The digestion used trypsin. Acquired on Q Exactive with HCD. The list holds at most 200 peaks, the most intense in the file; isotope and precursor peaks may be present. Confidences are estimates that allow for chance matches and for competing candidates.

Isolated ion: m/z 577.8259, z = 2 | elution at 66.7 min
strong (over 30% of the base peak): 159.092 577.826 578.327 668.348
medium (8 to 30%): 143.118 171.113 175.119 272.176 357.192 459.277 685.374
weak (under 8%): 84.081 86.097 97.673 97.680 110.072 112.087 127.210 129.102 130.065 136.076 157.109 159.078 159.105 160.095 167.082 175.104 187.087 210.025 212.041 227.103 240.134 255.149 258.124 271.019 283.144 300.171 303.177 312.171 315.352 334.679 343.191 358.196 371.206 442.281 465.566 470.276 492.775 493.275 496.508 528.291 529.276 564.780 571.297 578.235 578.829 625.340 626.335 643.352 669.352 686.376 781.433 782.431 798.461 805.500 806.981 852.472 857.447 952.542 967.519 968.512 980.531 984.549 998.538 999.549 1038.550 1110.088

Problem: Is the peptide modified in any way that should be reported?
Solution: None.

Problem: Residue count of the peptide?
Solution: 9 residues in total.

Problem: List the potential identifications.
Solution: VAWLPERQR [99%]

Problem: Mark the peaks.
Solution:
86.097 → L/I immonium
112.087 → R-NH3 immonium
143.118 → a2+
157.109 → y1-H2O+
159.092 → W immonium
160.095 → W immonium 13C
171.113 → b2+
175.119 → y1+
227.103 → internal PE
258.124 → internal AW
272.176 → internal WL-CO
300.171 → internal WL
303.177 → y2+
334.679 → y5-NH3++
343.191 → y5++
357.192 → b3+
358.196 → b3+ 13C
371.206 → internal AWL
442.281 → a4+
459.277 → y3+
470.276 → b4+
492.775 → y7++
493.275 → y7++ 13C
528.291 → y8++
571.297 → y4-NH3+
577.826 → parent++
578.327 → parent++ 13C
578.829 → parent++ 13C2
668.348 → y5-NH3+
669.352 → y5-NH3+ 13C
685.374 → y5+
686.376 → y5+ 13C
781.433 → y6-NH3+
782.431 → y6-NH3+ 13C
798.461 → y6+
852.472 → b7+
952.542 → a8+
967.519 → y7-NH3+
980.531 → b8+
1038.550 → y8-NH3+

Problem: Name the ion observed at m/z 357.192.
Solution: m/z 357.192 is labelled b3+, which refers to the first 3 residues (VAW), charge 1+.

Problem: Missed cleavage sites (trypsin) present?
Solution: 1 missed, following R7.

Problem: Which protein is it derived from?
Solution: Uncharacterized protein (LtaPh_1507700, A0A640KDV4, Leishmania tarentolae), residues 508 to 516.

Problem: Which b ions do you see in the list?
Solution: b2, b3, b4, b7 and b8.